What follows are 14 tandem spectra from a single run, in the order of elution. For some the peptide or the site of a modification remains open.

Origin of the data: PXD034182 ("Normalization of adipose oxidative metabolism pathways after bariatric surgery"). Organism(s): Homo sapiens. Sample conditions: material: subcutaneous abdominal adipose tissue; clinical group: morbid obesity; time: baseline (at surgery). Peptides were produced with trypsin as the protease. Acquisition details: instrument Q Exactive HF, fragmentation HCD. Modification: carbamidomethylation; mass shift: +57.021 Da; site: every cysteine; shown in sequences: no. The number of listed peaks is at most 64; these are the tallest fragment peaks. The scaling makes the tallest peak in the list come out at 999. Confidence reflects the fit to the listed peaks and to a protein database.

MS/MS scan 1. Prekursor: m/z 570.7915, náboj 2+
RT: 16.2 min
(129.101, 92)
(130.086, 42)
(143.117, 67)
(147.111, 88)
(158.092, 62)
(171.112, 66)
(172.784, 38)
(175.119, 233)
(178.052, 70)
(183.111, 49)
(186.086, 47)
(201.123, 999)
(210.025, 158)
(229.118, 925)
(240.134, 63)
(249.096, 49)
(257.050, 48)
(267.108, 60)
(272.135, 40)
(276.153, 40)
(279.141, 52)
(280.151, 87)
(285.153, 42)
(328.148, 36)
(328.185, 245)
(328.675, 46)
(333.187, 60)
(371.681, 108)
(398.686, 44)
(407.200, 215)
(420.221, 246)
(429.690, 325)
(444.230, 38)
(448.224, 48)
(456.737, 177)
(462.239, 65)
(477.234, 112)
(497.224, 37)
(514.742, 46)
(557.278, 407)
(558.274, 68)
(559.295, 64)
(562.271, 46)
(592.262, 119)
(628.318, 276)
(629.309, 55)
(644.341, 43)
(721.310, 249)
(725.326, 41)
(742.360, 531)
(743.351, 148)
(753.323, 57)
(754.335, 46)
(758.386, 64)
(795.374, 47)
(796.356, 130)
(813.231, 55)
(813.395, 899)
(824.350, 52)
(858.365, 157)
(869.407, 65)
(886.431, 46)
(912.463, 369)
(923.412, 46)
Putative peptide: N[Deamidated]LVANAHSSAR (0.98)
Theoretical neutral mass: 1139.5683 Da
Precursor mass error: +0.1 ppm
Explained intensity: 68%
Peak assignments: internal VA-CO 143.117 | y1-NH3 158.092 | internal VA 171.112 | y1 175.119 | internal AN 186.086 | a2 201.123 | b2 229.118 | y5^2 279.141 | b3 328.185 | y3 333.187 | y7^2 371.681 | y8-NH3^2 398.686 | y8^2 407.200 | y4 420.221 | b9^2 448.224 | y9^2 456.737 | y5 557.278 | precursor-NH3^2 562.271 | y6 628.318 | y7-NH3 725.326 | y7 742.360 | y8-H2O 795.374 | y8-NH3 796.356 | y8 813.395 | y9 912.463

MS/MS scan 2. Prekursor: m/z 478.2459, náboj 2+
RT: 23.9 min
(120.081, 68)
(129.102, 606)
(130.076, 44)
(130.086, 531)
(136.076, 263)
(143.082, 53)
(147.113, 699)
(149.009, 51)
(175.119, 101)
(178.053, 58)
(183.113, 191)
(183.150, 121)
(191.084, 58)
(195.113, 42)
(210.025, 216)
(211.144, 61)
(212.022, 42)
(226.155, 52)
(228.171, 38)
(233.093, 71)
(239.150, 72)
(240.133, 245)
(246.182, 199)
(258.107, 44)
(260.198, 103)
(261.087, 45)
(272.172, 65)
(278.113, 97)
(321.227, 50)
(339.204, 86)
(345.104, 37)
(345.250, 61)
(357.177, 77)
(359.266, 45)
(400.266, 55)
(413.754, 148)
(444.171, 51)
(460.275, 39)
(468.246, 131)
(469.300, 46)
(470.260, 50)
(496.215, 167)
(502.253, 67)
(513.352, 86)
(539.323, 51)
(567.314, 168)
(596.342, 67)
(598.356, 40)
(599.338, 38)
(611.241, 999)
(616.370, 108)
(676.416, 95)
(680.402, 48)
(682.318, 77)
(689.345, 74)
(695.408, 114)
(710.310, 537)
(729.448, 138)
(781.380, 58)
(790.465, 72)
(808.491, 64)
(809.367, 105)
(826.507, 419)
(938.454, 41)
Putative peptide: H[Oxidation]LNDDVVK (0.70)
Peak assignments: y1-H2O 129.102 | y1-NH3 130.086 | y1 147.113 | y2-H2O 228.171 | a2 239.150 | y2 246.182 | internal NDD 345.104 | y3 345.250 | internal NDDV 444.171 | y4 460.275 | b4 496.215 | b5 611.241 | a6 682.318 | y6 689.345 | b6 710.310

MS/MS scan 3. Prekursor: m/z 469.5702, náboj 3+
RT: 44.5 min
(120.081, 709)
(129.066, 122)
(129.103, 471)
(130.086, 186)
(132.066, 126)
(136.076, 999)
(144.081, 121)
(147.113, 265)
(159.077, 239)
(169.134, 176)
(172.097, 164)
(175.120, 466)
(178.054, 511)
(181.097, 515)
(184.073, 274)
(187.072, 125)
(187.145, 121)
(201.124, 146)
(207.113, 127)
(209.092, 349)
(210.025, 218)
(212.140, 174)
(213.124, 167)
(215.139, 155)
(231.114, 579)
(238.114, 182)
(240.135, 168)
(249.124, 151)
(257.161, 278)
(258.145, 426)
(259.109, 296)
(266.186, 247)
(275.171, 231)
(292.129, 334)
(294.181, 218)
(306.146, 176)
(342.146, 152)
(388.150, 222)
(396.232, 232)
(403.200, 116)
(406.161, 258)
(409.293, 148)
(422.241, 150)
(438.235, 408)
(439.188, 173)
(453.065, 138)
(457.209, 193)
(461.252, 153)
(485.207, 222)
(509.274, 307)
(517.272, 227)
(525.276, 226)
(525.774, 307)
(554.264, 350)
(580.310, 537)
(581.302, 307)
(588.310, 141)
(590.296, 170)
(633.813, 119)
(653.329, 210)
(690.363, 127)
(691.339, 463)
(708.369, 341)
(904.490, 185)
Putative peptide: EFT[Formyl]PPVQAAYQK (0.80); alternatively [Formyl]-EFTPPVQAAYQK (0.10)
Peak assignments (first sequence): imm(F) 120.081 | y1-H2O 129.103 | y1-NH3 130.086 | imm(Y) 136.076 | y1 147.113 | a2 249.124 | y2-H2O 257.161 | y2-NH3 258.145 | b2-H2O 259.109 | y2 275.171 | internal PPV 294.181 | internal AAY 306.146 | b3-H2O 388.150 | b3 406.161 | internal PPVQ 422.241 | y3 438.235 | b4-H2O 485.207 | y4 509.274 | y5 580.310 | y6-NH3 691.339 | y6 708.369 | y8 904.490

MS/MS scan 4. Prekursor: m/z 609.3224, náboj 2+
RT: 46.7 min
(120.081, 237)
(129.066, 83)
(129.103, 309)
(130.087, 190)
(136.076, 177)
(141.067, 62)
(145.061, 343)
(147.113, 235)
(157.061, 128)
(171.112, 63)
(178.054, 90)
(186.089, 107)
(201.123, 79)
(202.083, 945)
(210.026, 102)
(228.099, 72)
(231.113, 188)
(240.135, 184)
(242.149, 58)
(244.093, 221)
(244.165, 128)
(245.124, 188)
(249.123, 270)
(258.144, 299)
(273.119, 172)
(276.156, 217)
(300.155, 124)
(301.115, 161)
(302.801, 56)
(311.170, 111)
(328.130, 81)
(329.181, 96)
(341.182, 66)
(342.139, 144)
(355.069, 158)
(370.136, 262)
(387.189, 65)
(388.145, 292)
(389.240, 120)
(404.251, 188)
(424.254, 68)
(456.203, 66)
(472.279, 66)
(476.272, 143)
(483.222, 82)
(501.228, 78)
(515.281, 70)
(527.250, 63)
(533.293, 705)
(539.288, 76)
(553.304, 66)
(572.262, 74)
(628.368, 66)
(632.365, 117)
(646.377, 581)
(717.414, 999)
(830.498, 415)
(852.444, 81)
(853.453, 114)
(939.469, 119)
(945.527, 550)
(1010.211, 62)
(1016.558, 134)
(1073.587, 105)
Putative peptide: SGGADLALGSIEK (0.99)
Theoretical neutral mass: 1216.6299 Da
Precursor mass error: +0.3 ppm
Explained intensity: 72%
Peak assignments: internal GA 129.066 | y1-H2O 129.103 | y1-NH3 130.087 | b2 145.061 | y1 147.113 | internal LG 171.112 | internal GGA 186.089 | internal SI 201.123 | b3 202.083 | internal ALG 242.149 | internal GAD 244.093 | a4 245.124 | y2-H2O 258.144 | b4 273.119 | y2 276.156 | internal ADL 300.155 | internal GGAD 301.115 | internal ALGS 329.181 | b5-H2O 370.136 | internal GSIE 387.189 | b5 388.145 | y3 389.240 | y4 476.272 | b6-H2O 483.222 | b6 501.228 | y5-H2O 515.281 | y5 533.293 | b7 572.262 | y6-H2O 628.368 | y6 646.377 | y7 717.414 | y8 830.498 | y9 945.527 | y10 1016.558 | y11 1073.587

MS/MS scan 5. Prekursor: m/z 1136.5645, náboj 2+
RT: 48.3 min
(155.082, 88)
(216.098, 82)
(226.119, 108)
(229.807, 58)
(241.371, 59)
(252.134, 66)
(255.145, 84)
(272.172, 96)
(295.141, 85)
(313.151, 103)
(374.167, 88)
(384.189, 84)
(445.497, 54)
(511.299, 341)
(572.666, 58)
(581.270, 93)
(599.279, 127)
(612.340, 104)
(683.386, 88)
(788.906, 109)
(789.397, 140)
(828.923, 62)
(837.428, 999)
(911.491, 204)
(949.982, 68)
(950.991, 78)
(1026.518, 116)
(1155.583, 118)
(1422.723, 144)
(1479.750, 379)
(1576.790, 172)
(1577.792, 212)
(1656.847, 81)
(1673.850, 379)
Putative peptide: SAQSPGAPPGPGLEDEVATPAAPR (0.99)
Theoretical neutral mass: 2271.1131 Da
Precursor mass error: +0.6 ppm
Explained intensity: 91%
Peak assignments: internal PG 155.082 | internal QS 216.098 | internal PGA 226.119 | internal PPG 252.134 | y2-NH3 255.145 | y2 272.172 | internal QSP-H2O 295.141 | internal QSP 313.151 | b4 374.167 | internal AQSP 384.189 | y5 511.299 | b7-H2O 581.270 | b7 599.279 | y6 612.340 | y7 683.386 | y16^2 788.906 | y17-NH3^2 828.923 | y17^2 837.428 | y9 911.491 | y20^2 949.982 | y10 1026.518 | y11 1155.583 | y14 1422.723 | y15 1479.750 | y16 1576.790 | y16+i 1577.792 | y17-NH3 1656.847 | y17 1673.850

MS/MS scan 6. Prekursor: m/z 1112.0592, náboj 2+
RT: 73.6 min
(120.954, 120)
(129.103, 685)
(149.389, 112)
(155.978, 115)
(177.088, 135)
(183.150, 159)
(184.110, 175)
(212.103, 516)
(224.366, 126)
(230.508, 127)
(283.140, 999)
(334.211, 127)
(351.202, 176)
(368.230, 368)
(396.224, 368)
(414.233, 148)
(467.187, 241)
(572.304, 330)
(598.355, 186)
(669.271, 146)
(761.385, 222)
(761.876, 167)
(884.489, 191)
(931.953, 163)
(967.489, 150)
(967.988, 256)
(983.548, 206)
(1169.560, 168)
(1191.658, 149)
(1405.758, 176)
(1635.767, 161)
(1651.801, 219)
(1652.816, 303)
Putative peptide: KVADALTNAVAHVDDMPNALSA (0.90)
Theoretical neutral mass: 2222.1001 Da
Precursor mass error: +1.7 ppm
Explained intensity: 53%
Peak assignments: y2 177.088 | internal PNA 283.140 | b4-H2O 396.224 | b4 414.233 | internal HVDD 467.187 | y6 572.304 | b6 598.355 | b9 884.489 | b18^2 931.953 | b19^2 967.489 | b19^2+i 967.988 | b10 983.548 | b12 1191.658 | b14 1405.758 | b16 1651.801 | b16+i 1652.816

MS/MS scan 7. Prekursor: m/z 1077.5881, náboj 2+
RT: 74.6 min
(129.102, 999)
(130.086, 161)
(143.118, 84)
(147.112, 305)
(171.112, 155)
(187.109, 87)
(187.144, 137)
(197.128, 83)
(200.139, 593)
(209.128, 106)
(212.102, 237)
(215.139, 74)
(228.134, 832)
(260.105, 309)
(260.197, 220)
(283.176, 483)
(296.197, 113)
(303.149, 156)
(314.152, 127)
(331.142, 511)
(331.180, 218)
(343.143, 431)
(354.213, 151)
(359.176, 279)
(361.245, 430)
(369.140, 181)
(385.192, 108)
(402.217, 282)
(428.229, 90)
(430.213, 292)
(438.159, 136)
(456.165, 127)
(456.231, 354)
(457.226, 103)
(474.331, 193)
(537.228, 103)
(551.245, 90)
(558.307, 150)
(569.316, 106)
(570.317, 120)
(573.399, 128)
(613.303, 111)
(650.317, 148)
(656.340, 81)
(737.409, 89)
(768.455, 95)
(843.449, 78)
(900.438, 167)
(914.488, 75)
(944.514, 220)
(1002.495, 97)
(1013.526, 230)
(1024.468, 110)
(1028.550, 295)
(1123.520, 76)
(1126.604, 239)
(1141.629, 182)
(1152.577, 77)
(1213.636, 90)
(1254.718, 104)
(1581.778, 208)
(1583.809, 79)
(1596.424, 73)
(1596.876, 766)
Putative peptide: VAGMAKPNMIISVN[Ammonia-loss]GDVITIK (0.70)
Peak assignments: y1-H2O 129.102 | y1-NH3 130.086 | a2 143.118 | y1 147.112 | b2 171.112 | internal SV 187.109 | internal IT-CO 187.144 | internal IT-H2O 197.128 | a3 200.139 | internal PN 212.102 | internal IT 215.139 | b3 228.134 | internal AGM 260.105 | y2 260.197 | internal AGMA 331.142 | a4 331.180 | internal PNM 343.143 | b4 359.176 | y3 361.245 | internal VN[Ammonia-loss]GD 369.140 | a5 402.217 | b5 430.213 | internal PNMI 456.231 | y4 474.331 | b6 558.307 | y5 573.399 | internal PNMIIS 656.340 | b9 900.438 | b10 1013.526 | y10 1028.550 | b11 1126.604 | y11 1141.629 | b12 1213.636 | y12 1254.718 | b16 1581.778 | y15 1596.876

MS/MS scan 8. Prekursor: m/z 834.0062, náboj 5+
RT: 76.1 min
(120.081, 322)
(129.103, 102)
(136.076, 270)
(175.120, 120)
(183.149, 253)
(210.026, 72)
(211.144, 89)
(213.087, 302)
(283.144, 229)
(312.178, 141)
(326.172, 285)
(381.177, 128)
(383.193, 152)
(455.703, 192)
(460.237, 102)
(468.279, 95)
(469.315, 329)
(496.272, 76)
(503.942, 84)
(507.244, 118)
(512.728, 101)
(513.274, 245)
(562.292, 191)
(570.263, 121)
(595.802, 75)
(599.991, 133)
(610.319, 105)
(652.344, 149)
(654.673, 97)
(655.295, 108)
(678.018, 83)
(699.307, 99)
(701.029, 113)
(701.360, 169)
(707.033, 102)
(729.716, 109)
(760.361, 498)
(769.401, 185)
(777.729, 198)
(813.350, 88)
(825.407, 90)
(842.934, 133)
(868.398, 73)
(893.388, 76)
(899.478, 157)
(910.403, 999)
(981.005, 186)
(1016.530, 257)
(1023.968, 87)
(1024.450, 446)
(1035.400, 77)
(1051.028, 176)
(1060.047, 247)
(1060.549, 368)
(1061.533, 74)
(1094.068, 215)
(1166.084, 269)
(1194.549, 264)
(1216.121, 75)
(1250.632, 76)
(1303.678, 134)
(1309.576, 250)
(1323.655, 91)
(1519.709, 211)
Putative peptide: CKEGRPVYISLPHFLYASPDVSEPIDGLNPNEEEHR with an M+1 precursor (0.98)
Theoretical neutral mass: 4164.0011 Da
Explained intensity: 80%
Peak assignments: imm(F) 120.081 | imm(Y) 136.076 | y1 175.120 | internal LP-CO 183.149 | internal LP 211.144 | internal PD 213.087 | y2 312.178 | internal PID 326.172 | internal PIDG 383.193 | y7^2 455.703 | y13^3 507.244 | y8^2 512.728 | b13^3 513.274 | b14^3 562.292 | y4 570.263 | b10^2 595.802 | b15^3 599.991 | internal PIDGLN 610.319 | b11^2 652.344 | y11^2 655.295 | b17^3 678.018 | y5 699.307 | b18^3 707.033 | y13^2 760.361 | b13^2 769.401 | b20^3 777.729 | y6 813.350 | b14^2 842.934 | y15^2 868.398 | b15^2 899.478 | y7 910.403 | b16^2 981.005 | b17^2 1016.530 | y18^2 1023.968 | y8 1024.450 | b18-H2O^2 1051.028 | b18^2 1060.047 | b18^2+i 1060.549 | b20^2 1166.084 | y10 1194.549 | b22-NH3^2 1250.632 | b11 1303.678 | y11 1309.576 | b23^2 1323.655 | y13 1519.709

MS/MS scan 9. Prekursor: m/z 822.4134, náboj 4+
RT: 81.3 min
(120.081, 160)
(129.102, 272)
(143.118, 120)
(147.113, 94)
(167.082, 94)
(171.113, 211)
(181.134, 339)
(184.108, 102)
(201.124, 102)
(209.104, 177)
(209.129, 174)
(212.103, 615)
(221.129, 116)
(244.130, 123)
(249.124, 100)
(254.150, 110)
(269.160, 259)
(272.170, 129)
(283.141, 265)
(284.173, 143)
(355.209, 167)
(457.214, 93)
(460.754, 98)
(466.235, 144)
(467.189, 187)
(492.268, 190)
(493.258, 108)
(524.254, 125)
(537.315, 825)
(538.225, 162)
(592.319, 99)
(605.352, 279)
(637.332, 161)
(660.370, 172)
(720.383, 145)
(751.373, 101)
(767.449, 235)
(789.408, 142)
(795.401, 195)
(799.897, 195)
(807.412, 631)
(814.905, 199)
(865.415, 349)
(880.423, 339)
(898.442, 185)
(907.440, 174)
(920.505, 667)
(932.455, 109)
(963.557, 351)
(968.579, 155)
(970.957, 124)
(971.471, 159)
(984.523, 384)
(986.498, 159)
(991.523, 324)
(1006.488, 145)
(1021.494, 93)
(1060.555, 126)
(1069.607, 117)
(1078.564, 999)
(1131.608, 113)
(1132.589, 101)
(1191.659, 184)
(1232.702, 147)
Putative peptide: K[Hex]VADALTNAVAHVDDMPNALSALSDLHAHK (0.35)
Peak assignments: y1-H2O 129.102 | y1 147.113 | internal PNA 283.141 | y2 284.173 | y3 355.209 | y8^2 460.754 | internal HVDD 467.189 | y4 492.268 | y5 605.352 | y6 720.383 | y7-H2O 789.408 | y7 807.412 | b16-H2O^2 898.442 | b16^2 907.440 | y8 920.505 | b26^3 932.455 | y9 991.523 | y10-H2O 1060.555 | y10 1078.564 | y11 1191.659

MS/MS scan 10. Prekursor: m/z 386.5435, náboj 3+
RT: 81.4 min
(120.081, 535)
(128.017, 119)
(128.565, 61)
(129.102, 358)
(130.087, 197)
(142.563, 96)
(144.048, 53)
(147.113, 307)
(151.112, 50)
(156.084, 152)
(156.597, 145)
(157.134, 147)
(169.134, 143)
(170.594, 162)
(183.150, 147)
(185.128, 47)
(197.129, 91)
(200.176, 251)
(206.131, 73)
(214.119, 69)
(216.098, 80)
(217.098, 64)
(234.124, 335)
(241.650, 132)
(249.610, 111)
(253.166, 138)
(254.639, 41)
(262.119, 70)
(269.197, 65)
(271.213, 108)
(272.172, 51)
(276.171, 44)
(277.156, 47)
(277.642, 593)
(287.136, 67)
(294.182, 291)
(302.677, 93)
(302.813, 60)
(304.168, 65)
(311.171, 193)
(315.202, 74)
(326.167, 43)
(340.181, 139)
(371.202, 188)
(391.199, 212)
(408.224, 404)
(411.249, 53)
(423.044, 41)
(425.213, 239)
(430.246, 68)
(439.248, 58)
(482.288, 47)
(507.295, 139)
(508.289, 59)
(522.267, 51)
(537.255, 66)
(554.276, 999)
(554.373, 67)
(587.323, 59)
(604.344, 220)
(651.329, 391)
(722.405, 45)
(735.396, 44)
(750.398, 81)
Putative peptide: [Formyl]-TPVEVPVGGFK (0.70); alternatively T[Formyl]PVEVPVGGFK (0.15)
Peak assignments (first sequence): imm(F) 120.081 | y1-H2O 129.102 | y1-NH3 130.087 | y1 147.113 | internal PV-CO 169.134 | internal PV 197.129 | internal VGG 214.119 | internal GGF 262.119 | y2-H2O 276.171 | y2-NH3 277.156 | y2 294.182 | y6^2 302.677 | internal PVGG 311.171 | b3 326.167 | y4-NH3 391.199 | y4 408.224 | y5 507.295 | b5 554.276 | y6-NH3 587.323 | y6 604.344 | b6 651.329 | a7 722.405 | b7 750.398

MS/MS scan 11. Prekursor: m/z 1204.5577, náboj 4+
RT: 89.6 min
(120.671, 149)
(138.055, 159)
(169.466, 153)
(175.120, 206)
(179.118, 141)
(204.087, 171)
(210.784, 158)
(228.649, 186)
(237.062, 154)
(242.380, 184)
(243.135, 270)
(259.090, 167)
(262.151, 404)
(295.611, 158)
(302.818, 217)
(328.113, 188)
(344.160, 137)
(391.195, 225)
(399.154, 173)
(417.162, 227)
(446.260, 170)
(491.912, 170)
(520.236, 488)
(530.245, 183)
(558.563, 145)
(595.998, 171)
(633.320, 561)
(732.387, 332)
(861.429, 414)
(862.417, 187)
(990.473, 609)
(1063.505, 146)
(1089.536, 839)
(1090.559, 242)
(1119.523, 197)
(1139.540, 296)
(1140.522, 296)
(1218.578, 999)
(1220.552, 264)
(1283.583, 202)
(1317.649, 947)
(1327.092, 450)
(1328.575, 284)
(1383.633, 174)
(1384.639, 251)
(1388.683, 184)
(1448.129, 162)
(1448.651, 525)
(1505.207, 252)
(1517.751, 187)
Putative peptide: ESEALPEKEGEELGEGERPEEDAAALELSSDEAVEVEEVIEESR with an M+1 precursor (0.90)
Theoretical neutral mass: 4813.1949 Da
Explained intensity: 60%
Peak assignments: y1 175.120 | internal EL 243.135 | internal EE 259.090 | y2 262.151 | b3-H2O 328.113 | y3 391.195 | b4-H2O 399.154 | b4 417.162 | y4 520.236 | b5 530.245 | y5 633.320 | y6 732.387 | y7 861.429 | y8 990.473 | y9 1089.536 | y10 1218.578 | y11 1317.649 | b25^2 1327.092 | b12 1328.575 | b26^2 1383.633 | y12 1388.683 | y13 1517.751

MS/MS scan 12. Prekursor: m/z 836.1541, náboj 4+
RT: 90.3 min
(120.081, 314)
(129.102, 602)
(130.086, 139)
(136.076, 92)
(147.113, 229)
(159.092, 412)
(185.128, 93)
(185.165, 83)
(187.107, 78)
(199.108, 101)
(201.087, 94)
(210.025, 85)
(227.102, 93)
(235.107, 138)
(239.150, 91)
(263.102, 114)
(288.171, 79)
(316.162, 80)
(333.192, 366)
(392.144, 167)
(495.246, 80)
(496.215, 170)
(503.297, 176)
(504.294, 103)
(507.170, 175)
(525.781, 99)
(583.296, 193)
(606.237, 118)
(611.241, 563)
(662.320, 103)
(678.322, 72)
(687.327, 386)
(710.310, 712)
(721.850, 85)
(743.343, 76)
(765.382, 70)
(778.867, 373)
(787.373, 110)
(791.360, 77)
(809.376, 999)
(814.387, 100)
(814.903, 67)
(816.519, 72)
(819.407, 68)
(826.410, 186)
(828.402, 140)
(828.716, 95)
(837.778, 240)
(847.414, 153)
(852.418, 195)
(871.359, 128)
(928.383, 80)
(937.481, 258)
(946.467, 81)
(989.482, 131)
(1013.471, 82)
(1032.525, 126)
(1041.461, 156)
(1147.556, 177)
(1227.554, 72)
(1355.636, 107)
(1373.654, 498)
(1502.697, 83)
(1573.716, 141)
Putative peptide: H[Oxidation]LNDDVVKIDFEDVIAEPEGTHSFDGIWK (0.70)
Peak assignments: imm(F) 120.081 | y1-H2O 129.102 | y1-NH3 130.086 | y1 147.113 | imm(W) 159.092 | internal IA 185.128 | internal EP-CO 199.108 | internal AE 201.087 | internal EP 227.102 | internal SF 235.107 | a2 239.150 | internal DF 263.102 | y2-NH3 316.162 | y2 333.192 | internal DFE 392.144 | y8^2 495.246 | b4 496.215 | y4 503.297 | internal DFED 507.170 | b9^2 525.781 | b10^2 583.296 | b5 611.241 | y12-H2O^2 678.322 | y12^2 687.327 | b6 710.310 | y13-NH3^2 743.343 | y6 765.382 | b13^2 778.867 | y14^2 787.373 | b7-H2O 791.360 | b7 809.376 | b14-H2O^2 819.407 | b14^2 828.402 | y7 852.418 | b8 937.481 | y8 989.482 | y10 1147.556 | y12-H2O 1355.636 | y12 1373.654 | y13 1502.697 | y14 1573.716

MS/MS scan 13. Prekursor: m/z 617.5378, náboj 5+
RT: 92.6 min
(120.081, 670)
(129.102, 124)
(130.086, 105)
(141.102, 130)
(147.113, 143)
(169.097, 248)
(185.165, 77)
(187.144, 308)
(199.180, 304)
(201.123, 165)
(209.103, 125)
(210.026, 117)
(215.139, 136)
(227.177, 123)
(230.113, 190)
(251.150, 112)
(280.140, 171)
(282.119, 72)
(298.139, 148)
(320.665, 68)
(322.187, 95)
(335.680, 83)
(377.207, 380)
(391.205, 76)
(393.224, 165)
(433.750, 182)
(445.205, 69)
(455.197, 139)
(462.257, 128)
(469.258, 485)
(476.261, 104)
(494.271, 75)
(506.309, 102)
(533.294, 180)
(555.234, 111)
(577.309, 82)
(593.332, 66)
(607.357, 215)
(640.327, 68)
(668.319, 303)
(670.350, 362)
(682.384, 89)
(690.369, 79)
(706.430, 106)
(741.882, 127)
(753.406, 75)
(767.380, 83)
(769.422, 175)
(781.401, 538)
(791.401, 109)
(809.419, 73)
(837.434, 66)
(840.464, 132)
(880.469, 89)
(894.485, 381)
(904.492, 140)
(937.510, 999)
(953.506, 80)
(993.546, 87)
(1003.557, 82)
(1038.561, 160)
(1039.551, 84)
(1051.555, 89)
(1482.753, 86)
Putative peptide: unknown

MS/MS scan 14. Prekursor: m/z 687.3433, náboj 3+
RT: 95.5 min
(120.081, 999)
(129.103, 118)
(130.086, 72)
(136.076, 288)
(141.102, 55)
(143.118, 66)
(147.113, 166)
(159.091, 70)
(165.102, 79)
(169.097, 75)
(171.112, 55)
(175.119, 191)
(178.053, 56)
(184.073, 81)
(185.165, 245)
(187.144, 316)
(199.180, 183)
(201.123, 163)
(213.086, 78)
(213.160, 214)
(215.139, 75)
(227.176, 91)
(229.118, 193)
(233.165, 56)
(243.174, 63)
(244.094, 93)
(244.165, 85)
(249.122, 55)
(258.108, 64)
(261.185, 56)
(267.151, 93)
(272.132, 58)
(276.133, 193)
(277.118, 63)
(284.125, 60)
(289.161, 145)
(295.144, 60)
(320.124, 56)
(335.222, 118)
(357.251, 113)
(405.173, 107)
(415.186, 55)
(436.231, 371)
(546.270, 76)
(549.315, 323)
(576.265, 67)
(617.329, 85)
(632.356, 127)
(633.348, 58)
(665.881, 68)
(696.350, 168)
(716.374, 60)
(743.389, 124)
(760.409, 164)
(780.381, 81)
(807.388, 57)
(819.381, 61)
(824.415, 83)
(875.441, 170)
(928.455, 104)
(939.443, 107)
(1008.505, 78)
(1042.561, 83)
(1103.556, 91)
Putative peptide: VLFQEYLDIDQM[Oxidation]IFNR (0.99)
Theoretical neutral mass: 2059.0085 Da
Precursor mass error: -0.2 ppm
Explained intensity: 57%
Peak assignments: imm(F) 120.081 | imm(Y) 136.076 | y1 175.119 | a2 185.165 | internal LD-CO 201.123 | b2 213.160 | internal LD 229.118 | internal DQ 244.094 | internal QE 258.108 | y2-NH3 272.132 | internal FQ 276.133 | y2 289.161 | y3 436.231 | y4 549.315 | b5 617.329 | y5-CH4SO 632.356 | y5 696.350 | y6-CH4SO 760.409 | y6-NH3 807.388 | y6 824.415 | y7-CH4SO 875.441 | y7 939.443 | b8 1008.505 | y9-CH4SO 1103.556